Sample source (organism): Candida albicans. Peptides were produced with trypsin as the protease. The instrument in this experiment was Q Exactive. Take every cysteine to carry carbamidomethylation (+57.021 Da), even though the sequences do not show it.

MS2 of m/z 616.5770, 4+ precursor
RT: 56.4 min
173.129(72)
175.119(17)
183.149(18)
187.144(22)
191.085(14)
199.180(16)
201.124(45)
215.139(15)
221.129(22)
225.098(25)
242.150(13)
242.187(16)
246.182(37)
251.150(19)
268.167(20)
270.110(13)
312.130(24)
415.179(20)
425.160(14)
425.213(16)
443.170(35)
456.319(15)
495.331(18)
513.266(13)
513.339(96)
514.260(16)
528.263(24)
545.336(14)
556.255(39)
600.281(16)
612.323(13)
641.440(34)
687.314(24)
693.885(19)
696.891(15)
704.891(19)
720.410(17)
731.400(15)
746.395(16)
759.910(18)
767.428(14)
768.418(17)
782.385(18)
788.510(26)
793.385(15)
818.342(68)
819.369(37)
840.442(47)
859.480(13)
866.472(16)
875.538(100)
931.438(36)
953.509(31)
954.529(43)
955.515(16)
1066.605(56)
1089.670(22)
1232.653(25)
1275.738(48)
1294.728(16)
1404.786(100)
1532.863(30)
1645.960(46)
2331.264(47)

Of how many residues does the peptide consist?
22 residues in total.

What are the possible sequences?
MSSHIFDLKEGETLSFKGPIVK (secure)

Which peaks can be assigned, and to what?
173.13 (int(LS-CO)); 187.14 (int(TL-CO)); 191.09 (a2); 201.12 (int(LS)); 215.14 (int(TL)); 225.10 (int(SH)); 242.19 (int(LK)); 246.18 (y2); 251.15 (int(HI)); 268.17 (int(GPI)); 312.13 (int(SSH)); 415.18 (a4); 425.16 (b4-H2O); 425.21 (int(SSHI)); 443.17 (b4); 456.32 (y4); 513.34 (y5); 528.26 (a5); 545.34 (y10++); 556.26 (b5); 612.32 (p-NH3++++); 641.44 (y6); 693.89 (y13-H2O++); 788.51 (y7); 818.34 (b7); 875.54 (y8); 931.44 (b8); 954.53 (y17++); 1089.67 (y10); 1275.74 (y12); 1404.79 (y13); 1532.86 (y14); 1645.96 (y15)

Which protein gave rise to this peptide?
NADH-cytochrome b5 reductase 2 (MCR1, Q59M70), residues 130 to 151.

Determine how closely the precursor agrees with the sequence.
We calculate m/z 616.5793, so the error is -3.7 ppm.

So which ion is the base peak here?
The ion observed at m/z 875.538 is y8. It represents the last 8 residues (SFKGPIVK), charge 1+.